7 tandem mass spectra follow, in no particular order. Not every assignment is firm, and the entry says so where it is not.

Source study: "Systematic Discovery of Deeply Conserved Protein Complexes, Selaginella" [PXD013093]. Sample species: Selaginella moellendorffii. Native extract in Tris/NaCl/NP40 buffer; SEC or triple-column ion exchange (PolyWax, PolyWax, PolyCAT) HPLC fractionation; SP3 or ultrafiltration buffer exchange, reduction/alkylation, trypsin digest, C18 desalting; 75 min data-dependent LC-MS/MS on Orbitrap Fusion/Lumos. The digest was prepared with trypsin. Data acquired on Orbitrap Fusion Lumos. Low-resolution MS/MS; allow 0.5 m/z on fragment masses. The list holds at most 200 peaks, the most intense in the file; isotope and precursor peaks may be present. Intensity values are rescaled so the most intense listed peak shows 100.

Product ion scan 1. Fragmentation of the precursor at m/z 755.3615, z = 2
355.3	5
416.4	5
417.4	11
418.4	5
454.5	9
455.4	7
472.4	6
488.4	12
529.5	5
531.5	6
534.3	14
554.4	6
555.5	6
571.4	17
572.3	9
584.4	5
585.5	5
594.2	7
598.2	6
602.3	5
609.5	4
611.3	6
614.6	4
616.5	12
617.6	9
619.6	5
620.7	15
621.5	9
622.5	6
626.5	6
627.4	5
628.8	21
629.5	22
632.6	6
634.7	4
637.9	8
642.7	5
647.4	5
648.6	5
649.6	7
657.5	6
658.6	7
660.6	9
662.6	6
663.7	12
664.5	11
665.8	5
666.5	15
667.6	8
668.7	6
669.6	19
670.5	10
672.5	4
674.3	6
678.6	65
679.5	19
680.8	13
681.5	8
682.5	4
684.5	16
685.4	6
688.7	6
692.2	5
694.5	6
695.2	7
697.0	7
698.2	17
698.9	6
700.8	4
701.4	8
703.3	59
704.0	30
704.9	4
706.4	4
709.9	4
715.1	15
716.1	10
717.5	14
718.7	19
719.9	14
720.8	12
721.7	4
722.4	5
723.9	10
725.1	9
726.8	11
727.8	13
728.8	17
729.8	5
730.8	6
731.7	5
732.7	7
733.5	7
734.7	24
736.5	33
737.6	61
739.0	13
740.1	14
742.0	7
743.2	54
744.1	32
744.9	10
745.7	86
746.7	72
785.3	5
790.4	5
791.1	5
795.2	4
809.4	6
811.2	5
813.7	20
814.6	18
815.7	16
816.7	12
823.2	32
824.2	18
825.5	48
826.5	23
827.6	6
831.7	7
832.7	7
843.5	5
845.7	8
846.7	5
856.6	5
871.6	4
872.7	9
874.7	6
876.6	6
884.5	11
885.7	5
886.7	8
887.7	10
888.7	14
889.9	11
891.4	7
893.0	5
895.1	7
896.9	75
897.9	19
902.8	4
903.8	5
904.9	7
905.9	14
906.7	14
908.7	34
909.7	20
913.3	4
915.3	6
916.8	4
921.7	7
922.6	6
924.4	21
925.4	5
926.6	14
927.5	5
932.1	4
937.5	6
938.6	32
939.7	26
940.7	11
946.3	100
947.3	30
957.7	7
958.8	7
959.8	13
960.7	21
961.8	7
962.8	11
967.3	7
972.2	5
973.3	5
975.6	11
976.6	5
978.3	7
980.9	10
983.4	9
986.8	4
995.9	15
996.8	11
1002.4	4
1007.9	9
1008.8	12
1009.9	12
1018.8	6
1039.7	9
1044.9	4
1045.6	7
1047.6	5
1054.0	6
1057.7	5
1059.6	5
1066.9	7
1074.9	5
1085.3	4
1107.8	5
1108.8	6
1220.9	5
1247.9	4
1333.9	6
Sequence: IEDNVLFGSPM[+15.9949]DR with an M+1 precursor - very likely, 95%
Intensity explained: 17%
Annotated peaks: 454.5 = b4-H2O | 472.4 = b4 | 534.3 = y4 | 554.4 = b5-NH3 | 571.4 = b5 | 621.5 = y5 | 666.5 = b6-H2O | 667.6 = b6-H2O isotope | 678.6 = y6 | 679.5 = y6 isotope | 684.5 = b6 | 685.4 = b6 isotope | 745.7 = precursor-H2O++ | 825.5 = y7 | 826.5 = y7 isotope | 831.7 = b7 | 888.7 = b8 | 938.6 = y8 | 975.6 = b9 | 976.6 = b9 isotope

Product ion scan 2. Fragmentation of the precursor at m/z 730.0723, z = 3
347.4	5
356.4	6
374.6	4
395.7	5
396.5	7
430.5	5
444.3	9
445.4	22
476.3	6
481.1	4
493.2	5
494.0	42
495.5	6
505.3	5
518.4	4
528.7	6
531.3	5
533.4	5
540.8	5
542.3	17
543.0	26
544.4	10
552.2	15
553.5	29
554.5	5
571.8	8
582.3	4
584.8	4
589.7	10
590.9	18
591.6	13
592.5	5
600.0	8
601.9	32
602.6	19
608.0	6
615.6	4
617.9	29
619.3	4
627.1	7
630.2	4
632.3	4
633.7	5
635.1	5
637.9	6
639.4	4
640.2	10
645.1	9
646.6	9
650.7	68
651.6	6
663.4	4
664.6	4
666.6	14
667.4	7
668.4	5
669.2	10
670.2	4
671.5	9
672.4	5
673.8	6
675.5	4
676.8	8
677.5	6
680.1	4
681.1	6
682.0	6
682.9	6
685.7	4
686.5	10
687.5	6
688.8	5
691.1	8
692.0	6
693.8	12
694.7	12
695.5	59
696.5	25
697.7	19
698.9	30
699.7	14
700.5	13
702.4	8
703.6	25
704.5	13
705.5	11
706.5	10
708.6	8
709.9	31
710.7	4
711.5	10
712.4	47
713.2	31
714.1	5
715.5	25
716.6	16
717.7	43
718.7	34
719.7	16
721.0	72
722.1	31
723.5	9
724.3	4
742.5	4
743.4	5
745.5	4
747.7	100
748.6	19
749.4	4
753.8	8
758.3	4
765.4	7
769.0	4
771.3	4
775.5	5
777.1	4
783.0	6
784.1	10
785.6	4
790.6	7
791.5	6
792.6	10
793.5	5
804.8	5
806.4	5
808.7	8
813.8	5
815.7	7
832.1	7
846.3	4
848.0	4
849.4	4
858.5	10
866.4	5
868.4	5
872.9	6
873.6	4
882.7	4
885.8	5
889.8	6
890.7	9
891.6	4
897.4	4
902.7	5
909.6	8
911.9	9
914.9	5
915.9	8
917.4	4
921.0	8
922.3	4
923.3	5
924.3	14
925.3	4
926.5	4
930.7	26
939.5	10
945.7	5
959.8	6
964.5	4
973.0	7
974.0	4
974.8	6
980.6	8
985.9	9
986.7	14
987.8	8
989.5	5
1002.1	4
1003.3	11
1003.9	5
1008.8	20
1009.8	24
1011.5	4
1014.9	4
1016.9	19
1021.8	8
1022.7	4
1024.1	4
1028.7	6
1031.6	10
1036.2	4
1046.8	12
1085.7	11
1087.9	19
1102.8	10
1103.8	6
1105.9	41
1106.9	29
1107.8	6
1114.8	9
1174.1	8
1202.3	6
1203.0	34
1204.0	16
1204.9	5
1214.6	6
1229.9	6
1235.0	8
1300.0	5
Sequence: PSGEKPVPPPPPPPEPLTGAVK - very likely, 90%
Intensity explained: 25%; Organism: Selaginella moellendorffii
Annotated peaks: 494.0 = b10++ | 553.5 = y11++ | 601.9 = y12++ | 650.7 = y13++ | 685.7 = y7 | 695.5 = b7 | 696.5 = b7 isotope | 747.7 = y15++ | 792.6 = b8 | 793.5 = b8 isotope | 911.9 = y9 | 986.7 = b10 | 987.8 = b10 isotope | 1008.8 = y10 | 1021.8 = b21++ | 1105.9 = y11 | 1106.9 = y11 isotope | 1203.0 = y12 | 1204.0 = y12 isotope | 1300.0 = y13

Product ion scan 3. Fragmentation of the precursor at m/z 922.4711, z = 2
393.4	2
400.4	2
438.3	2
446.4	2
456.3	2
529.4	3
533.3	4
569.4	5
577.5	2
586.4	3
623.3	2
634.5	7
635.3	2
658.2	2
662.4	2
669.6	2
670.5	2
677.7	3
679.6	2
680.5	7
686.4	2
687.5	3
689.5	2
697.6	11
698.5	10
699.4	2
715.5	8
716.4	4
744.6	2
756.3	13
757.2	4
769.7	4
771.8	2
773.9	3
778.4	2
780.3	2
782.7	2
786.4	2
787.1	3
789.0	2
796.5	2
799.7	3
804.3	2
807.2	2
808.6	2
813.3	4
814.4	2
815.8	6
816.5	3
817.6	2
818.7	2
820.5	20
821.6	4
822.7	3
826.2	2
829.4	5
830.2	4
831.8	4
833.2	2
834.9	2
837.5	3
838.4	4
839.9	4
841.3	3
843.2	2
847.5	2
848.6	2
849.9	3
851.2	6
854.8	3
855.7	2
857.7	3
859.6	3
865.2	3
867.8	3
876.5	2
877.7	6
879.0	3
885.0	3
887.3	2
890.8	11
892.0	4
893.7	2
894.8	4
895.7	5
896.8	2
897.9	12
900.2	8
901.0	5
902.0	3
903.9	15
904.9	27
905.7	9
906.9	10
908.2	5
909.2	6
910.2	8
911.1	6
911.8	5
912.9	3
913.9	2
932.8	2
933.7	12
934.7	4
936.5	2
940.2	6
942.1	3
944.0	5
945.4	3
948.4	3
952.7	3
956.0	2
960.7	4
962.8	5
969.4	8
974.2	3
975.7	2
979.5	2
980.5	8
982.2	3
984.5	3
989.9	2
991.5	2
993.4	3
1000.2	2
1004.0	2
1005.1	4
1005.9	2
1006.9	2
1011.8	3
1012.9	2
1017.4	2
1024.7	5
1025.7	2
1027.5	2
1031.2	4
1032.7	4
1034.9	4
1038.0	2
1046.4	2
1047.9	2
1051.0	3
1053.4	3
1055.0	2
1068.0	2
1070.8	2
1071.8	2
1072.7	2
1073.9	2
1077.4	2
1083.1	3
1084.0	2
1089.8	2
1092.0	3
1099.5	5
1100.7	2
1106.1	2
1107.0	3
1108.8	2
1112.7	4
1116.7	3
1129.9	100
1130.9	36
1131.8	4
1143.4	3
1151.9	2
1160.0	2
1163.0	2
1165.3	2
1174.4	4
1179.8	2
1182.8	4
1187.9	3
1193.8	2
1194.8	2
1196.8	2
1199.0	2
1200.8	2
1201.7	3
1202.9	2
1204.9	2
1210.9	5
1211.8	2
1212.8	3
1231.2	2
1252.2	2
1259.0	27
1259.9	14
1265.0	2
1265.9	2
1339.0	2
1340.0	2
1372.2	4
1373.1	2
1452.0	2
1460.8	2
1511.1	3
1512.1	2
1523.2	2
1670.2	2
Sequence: GEN[+0.9840]GNLEPVLWQLAFR - likely, 80%; alternatively GENGN[+0.9840]LEPVLWQLAFR - long shot, 15%
Annotated peaks for the leading candidate: 456.3 = b5-NH3 | 569.4 = b6-NH3 | 586.4 = b6 | 634.5 = y5 | 635.3 = y5 isotope | 687.5 = a7 | 697.6 = b7-H2O | 715.5 = b7 | 716.4 = b7 isotope | 820.5 = y6 | 821.6 = y6 isotope | 933.7 = y7 | 934.7 = y7 isotope | 1024.7 = b10 | 1025.7 = b10 isotope | 1032.7 = y8 | 1129.9 = y9 | 1130.9 = y9 isotope | 1210.9 = b11 | 1211.8 = b11 isotope | 1259.0 = y10 | 1259.9 = y10 isotope | 1452.0 = b13

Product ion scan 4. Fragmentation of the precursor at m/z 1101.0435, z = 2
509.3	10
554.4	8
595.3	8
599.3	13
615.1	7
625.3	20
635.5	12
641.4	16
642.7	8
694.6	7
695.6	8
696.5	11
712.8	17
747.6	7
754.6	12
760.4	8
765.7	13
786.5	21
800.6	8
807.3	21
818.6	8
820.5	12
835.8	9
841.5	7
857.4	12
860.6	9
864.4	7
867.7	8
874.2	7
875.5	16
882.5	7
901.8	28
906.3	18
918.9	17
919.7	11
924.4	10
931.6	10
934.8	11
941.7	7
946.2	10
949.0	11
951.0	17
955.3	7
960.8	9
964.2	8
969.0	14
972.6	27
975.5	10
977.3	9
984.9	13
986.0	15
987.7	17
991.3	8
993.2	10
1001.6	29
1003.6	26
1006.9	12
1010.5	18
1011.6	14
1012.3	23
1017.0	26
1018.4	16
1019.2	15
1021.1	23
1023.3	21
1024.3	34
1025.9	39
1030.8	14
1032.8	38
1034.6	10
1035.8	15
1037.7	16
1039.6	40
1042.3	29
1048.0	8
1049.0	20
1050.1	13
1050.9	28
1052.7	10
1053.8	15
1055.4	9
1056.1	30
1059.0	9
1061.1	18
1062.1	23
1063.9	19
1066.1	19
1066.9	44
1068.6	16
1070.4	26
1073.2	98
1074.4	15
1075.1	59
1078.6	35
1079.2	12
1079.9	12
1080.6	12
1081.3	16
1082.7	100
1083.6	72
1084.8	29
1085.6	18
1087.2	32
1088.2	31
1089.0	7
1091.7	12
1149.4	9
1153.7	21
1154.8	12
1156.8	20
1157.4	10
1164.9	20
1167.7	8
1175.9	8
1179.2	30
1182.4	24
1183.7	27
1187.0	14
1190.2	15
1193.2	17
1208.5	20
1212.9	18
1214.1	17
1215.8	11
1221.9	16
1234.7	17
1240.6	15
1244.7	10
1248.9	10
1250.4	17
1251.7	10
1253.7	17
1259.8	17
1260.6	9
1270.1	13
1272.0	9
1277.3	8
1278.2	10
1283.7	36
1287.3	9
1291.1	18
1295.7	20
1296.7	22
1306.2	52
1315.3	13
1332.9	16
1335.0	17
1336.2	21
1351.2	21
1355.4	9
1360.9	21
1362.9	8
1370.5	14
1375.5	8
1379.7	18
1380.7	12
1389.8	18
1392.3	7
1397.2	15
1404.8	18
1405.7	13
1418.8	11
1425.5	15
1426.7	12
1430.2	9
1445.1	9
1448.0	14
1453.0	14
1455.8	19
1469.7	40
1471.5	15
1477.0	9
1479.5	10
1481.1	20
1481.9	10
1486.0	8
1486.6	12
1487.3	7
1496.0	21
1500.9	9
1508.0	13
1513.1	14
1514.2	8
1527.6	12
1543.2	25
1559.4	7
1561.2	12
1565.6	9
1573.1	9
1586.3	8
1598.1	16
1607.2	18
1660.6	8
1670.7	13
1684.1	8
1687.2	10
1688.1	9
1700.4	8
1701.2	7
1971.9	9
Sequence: ALYDQDVLAEDTILTW[+31.9898]FR - long shot, 35%
Annotated peaks: 641.4 = y4 | 867.7 = y6 | 1283.7 = y10

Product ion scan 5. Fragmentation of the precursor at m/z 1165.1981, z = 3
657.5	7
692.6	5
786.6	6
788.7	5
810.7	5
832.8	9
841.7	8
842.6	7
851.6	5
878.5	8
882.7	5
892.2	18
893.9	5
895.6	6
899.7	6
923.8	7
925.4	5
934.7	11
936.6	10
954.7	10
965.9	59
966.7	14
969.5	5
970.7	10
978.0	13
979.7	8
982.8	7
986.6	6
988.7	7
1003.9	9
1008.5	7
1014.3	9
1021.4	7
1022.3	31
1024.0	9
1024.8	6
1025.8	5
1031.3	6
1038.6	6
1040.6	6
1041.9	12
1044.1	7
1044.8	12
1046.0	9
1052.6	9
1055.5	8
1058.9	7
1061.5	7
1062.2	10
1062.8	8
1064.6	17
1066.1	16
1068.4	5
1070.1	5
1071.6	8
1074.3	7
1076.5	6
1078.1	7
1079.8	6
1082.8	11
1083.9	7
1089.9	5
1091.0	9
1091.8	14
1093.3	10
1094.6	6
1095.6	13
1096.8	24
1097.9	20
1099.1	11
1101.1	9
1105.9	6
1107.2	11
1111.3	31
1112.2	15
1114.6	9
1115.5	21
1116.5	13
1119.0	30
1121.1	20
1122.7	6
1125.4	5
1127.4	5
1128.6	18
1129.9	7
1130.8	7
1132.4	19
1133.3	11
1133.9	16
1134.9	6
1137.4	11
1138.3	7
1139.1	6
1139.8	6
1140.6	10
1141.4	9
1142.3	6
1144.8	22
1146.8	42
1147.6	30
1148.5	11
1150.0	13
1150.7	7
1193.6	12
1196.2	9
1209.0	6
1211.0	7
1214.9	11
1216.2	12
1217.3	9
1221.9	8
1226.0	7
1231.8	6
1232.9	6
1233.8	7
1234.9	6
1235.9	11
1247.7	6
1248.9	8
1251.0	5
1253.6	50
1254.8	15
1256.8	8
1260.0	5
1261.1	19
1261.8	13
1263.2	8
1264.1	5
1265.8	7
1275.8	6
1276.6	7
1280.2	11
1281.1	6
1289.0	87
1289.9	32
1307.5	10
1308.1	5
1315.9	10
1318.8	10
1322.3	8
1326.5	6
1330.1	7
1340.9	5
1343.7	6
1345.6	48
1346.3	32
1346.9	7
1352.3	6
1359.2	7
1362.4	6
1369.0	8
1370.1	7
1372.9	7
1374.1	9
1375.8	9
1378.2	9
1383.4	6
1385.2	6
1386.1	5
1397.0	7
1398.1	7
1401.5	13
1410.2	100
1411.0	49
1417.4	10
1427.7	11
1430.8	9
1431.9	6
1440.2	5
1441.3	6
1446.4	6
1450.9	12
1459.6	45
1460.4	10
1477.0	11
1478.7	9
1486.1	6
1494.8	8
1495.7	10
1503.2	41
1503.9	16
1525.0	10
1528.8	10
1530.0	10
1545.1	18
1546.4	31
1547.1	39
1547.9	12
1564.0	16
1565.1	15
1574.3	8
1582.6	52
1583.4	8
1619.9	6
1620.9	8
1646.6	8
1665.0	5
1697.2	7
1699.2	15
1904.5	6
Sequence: unidentified

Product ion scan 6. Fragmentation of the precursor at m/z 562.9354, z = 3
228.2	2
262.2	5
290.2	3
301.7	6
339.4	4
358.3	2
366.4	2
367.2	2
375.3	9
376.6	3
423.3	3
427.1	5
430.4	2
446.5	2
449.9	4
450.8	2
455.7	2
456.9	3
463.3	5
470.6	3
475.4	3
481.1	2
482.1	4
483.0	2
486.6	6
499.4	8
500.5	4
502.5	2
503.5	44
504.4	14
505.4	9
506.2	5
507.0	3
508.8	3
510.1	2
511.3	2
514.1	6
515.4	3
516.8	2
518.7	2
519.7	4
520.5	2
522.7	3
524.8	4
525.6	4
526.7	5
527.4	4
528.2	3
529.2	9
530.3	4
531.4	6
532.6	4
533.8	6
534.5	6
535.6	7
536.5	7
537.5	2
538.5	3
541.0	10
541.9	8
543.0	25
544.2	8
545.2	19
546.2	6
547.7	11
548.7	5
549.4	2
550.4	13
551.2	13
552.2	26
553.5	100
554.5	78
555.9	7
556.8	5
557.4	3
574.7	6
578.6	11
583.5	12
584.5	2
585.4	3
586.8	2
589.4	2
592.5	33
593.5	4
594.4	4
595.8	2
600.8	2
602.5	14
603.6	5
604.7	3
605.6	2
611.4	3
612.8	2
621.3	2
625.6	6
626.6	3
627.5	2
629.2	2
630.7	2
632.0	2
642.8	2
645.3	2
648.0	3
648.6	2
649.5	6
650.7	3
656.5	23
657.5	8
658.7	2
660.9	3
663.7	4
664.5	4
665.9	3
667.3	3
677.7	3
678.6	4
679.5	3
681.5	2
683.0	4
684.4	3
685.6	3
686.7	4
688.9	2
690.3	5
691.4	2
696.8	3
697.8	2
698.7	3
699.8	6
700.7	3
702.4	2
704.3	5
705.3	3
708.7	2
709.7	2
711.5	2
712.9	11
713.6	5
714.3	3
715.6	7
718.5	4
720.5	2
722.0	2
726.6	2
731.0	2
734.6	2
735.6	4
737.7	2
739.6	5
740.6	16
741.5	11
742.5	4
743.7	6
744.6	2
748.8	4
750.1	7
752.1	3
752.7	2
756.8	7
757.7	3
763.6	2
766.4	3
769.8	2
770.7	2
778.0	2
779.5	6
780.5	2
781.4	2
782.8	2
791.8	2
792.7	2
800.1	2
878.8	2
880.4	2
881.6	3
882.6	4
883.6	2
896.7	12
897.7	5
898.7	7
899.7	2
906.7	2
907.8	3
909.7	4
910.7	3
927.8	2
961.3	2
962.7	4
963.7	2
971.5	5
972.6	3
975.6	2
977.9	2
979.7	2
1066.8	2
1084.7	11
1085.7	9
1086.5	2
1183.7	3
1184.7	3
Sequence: SSNWHDDELVQISR with an M+1 precursor - near certain, 99%
Intensity explained: 21%
Annotated peaks: 262.2 = y2 | 375.3 = y3 | 475.4 = b4 | 503.5 = y4 | 504.4 = y4 isotope | 543.0 = b9++ | 583.5 = b10-H2O++ | 592.5 = b10++ | 602.5 = y5 | 603.6 = y5 isotope | 656.5 = b11++ | 712.9 = b12++ | 715.6 = y6 | 971.5 = b8 | 972.6 = b8 isotope | 1084.7 = b9 | 1085.7 = b9 isotope | 1183.7 = b10

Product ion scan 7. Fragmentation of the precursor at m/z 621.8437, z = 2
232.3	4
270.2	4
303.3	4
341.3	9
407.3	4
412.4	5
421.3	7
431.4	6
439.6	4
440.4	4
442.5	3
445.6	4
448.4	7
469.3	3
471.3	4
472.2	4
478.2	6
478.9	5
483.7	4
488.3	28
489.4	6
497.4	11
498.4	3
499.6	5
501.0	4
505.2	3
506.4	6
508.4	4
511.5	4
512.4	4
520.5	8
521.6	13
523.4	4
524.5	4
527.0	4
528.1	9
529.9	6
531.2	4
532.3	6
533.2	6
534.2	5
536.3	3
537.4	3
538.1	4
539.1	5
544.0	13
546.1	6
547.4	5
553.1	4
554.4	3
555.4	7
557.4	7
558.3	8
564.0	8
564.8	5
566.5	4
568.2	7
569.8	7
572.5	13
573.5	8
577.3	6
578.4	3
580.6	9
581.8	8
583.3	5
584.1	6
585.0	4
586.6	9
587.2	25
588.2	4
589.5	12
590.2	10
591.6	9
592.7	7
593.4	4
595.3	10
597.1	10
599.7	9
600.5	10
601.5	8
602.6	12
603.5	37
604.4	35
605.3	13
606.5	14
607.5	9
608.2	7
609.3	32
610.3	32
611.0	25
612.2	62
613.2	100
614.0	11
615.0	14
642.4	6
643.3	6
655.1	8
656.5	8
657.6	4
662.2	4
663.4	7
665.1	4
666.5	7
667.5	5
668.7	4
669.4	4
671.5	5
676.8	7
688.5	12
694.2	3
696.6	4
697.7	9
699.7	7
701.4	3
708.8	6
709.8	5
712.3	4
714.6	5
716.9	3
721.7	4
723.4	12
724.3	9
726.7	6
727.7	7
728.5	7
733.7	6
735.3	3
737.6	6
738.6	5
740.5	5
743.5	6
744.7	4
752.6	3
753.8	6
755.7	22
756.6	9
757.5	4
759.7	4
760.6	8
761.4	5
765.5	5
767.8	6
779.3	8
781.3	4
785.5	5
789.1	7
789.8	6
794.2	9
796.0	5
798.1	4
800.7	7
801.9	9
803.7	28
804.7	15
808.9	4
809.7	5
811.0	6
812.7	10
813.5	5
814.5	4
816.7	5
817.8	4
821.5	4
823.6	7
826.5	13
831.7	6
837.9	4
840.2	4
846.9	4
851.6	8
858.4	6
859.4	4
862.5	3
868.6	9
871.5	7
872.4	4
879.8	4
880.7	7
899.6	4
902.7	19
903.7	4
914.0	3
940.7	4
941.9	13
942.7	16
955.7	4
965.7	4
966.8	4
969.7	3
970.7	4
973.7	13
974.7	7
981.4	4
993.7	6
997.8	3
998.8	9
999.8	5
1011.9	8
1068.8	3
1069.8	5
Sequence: VGIAVDTVGQAGR - near certain, 99%
Intensity explained: 21%
Annotated peaks: 232.3 = y2 | 303.3 = y3 | 341.3 = b4 | 431.4 = y4 | 488.3 = y5 | 489.4 = y5 isotope | 544.0 = y11++ | 555.4 = b6 | 572.5 = y12++ | 613.2 = precursor-H2O++ | 656.5 = b7 | 657.6 = b7 isotope | 688.5 = y7 | 755.7 = b8 | 756.6 = b8 isotope | 803.7 = y8 | 804.7 = y8 isotope | 812.7 = b9 | 902.7 = y9 | 903.7 = y9 isotope | 940.7 = b10 | 973.7 = y10 | 974.7 = y10 isotope